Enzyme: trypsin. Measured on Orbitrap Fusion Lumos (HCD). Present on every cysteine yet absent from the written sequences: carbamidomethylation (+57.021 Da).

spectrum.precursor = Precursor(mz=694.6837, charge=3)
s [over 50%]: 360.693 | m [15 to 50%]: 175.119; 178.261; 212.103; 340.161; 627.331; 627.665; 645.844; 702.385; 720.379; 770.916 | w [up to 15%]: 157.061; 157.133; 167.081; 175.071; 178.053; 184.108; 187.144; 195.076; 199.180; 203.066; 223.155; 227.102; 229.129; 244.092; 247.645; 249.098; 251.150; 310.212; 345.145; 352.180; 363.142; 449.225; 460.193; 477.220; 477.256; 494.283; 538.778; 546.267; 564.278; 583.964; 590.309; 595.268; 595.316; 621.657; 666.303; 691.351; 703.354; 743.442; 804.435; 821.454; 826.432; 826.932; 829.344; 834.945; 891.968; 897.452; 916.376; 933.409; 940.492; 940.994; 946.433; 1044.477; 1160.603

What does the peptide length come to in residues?
17 amino acid residues.

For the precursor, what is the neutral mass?
2081.029 Da, the result of (m/z minus 1.00728) times 3.

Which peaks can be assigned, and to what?
y1 175.12, y3 494.28, y3^2 247.65, y5 720.38, y5^2 360.69, y8^2 538.78, y9^2 595.32, y10^2 645.84, y11^2 702.39, y12^2 770.92, y13^2 834.95, y14^2 891.97, y15^2 940.49, y15^3 627.33, b2 203.07, y3-17 477.26, y5-17 703.35, y5-17^2 352.18, y7-17 946.43, y13-17^2 826.43, a2 175.07, internal-PN-28 184.11, internal-PN 212.10, internal-HL-28 223.16, internal-PE 227.10, internal-QD 244.09, internal-HL 251.15, internal-PNQ 340.16, internal-PNQH 477.22, internal-PEYR 546.27, internal-PNQHLT 691.35, y15^3 isotope 627.67, y13-17^2 isotope 826.93, y15^2 isotope 940.99

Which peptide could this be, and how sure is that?
SDPNQHLTIIQDPEYRR
Certainty: 99%
Alternative assignments: -